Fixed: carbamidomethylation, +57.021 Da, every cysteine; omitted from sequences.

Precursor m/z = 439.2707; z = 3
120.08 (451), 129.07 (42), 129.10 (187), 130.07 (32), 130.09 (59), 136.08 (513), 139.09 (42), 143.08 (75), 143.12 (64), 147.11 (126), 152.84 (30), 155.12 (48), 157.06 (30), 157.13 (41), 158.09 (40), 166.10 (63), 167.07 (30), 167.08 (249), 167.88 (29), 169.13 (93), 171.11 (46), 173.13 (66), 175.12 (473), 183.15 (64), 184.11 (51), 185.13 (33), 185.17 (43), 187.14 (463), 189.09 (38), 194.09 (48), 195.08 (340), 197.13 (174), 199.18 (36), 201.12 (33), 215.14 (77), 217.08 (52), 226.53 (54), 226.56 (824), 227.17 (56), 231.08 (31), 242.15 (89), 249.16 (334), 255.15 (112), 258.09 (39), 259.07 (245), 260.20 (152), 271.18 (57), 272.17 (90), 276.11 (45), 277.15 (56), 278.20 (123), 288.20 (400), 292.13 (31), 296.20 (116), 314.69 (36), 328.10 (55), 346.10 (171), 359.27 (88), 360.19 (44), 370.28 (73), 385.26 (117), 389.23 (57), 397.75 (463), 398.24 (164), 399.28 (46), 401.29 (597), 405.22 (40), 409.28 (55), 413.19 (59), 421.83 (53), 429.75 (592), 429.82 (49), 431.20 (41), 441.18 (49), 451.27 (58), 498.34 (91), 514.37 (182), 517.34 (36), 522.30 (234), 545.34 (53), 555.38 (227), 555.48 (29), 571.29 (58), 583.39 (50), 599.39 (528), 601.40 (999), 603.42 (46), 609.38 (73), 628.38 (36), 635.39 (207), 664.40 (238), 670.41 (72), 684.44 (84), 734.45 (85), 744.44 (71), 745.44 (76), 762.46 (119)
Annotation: [(147.11, "y1"), (260.20, "y2"), (359.27, "y3"), (555.38, "y5"), (278.20, "y5++"), (670.41, "y6"), (545.34, "b5"), (129.10, "y1-H2O"), (130.09, "y1-NH3"), (628.38, "b6-H2O"), (314.69, "b6-H2O++"), (120.08, "imm F")]
Assignment: KVAVFTDPVVLK (strong)
Monoisotopic mass: 1314.7911 Da; Error: -0.6 ppm; Cleavages seen: 6 of 11; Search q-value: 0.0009; Protein: Uncharacterized protein (FOMPIDRAFT_1022658, S8ECR4); Residues whose order the peaks leave open: K1-F5, P8-V9

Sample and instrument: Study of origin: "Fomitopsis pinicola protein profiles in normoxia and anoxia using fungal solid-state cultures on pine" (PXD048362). The sample is from Fomitopsis pinicola. The digestion used trypsin. These spectra were measured on Orbitrap Exploris 480.